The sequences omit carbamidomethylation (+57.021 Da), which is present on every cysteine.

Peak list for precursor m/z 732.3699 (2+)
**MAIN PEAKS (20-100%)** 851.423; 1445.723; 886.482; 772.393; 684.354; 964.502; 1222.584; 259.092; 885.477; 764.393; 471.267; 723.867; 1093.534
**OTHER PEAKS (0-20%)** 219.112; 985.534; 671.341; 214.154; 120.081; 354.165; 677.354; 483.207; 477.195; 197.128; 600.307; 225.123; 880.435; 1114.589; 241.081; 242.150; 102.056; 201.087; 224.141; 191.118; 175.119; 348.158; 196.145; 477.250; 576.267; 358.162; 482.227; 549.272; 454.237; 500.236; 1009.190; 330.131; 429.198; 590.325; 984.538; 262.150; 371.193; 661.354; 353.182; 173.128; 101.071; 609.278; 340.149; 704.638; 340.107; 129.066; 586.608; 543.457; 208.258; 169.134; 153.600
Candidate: QLEELSSSLSQSR
Confidence: 0.99
Elemental formula: C59H102N18O25
Theoretical neutral mass: 1462.7264 Da
From protein: Accessory gland protein Acp36DE (Acp36DE, Q9V3R1)
Residues: 353-365
Precursor neutral mass: 1462.725 Da
Residues whose order the peaks leave open: Q1-L2, L9-Q11
What each peak is: 101.071 (a1), 102.056 (Imm-E), 175.119 (y1), 214.154 (a2), 224.141 (b2-18), 225.123 (b2-17), 242.150 (b2), 262.150 (y2), 353.182 (b3-18), 354.165 (b3-17), 371.193 (b3), 482.227 (b4-18), 483.207 (b4-17), 500.236 (b4), 590.325 (y5), 677.354 (y6), 723.867 (parent-17^2+), 764.393 (y7), 851.423 (y8), 964.502 (y9), 1093.534 (y10), 1222.584 (y11)

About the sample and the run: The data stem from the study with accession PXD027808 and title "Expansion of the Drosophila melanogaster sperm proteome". Sample origin: Drosophila melanogaster. Conditions of this sample: strain: w1118; material: sperm from seminal vesicles; time: 7 days old; medium: cornmeal medium. The digest was prepared with trypsin. Instrument = Q Exactive.